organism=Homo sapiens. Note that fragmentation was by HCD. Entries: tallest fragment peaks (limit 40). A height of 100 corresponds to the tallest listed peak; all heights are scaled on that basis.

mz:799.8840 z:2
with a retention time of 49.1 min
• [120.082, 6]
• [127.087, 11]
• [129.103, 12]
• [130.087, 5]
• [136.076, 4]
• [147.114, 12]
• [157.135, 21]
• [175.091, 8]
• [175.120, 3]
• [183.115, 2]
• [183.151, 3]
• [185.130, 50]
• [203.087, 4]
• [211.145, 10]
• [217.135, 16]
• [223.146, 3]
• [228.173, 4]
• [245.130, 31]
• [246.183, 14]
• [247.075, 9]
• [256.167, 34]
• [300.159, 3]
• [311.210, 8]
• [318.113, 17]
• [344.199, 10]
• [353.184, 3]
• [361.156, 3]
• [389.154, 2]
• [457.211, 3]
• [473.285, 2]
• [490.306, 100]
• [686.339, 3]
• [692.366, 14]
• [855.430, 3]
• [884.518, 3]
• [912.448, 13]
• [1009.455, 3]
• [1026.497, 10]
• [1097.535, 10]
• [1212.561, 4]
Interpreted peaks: imm. F = 120.082; y1-H2O = 129.103; y1-NH3 = 130.087; imm. Y = 136.076; y1 = 147.114; a2 = 157.135; internal AM-CO = 175.091; b2 = 185.130; internal AM = 203.087; internal PF-CO = 217.135; a3 = 228.173; internal PF = 245.130; y2 = 246.183; internal MD = 247.075; b3 = 256.167; internal AMD = 318.113; internal PFV = 344.199; internal AAMD = 389.154; y4 = 490.306; y6 = 692.366; y7 = 855.430; y8 = 912.448; y9 = 1026.497; y10 = 1097.535; y11 = 1212.561
Best candidate: LAAMDANGYSDPFVK (very strong)
Modified residues: none
Elemental formula: C71H107N17O23S
Theoretical neutral mass: 1597.7446 Da
Precursor mass error: +5.5 ppm
Share of listed intensity explained: 87%
Bonds covered: 11 of 14
Source protein: Rabphilin-3A (RPH3A, Q9Y2J0)
Species: Homo sapiens
Observed mass: 1597.753 Da
Order taken from the database: L1-A2, S10-D11, P12-F13